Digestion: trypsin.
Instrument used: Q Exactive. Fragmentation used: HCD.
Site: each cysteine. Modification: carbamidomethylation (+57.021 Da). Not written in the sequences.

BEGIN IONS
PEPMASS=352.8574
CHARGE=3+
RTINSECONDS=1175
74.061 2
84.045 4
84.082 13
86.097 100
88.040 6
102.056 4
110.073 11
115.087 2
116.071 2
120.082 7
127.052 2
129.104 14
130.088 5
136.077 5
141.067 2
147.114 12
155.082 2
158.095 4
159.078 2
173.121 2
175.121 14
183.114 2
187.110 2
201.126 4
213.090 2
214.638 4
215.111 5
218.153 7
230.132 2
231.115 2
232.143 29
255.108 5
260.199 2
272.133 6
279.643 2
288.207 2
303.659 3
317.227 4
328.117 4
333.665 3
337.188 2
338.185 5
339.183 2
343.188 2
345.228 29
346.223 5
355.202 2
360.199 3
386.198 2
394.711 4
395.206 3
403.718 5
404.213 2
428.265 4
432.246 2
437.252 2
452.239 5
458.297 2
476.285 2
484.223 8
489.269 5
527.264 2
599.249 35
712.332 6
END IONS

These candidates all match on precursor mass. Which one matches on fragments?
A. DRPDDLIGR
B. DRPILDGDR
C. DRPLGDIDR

DRPDDLIGR, choice A. Matched ions (b and y): 6 for A, 2 for B and 2 for C.

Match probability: 99%
Fragment assignments:
mz,ion
175.121,y1
232.143,y2
345.228,y3
484.223,b4
599.249,b5
712.332,b6
158.095,y1-NH3
255.108,b2-NH3
88.040,a1
213.090,int(PD)
328.117,int(PDD)
86.097,immonium L/I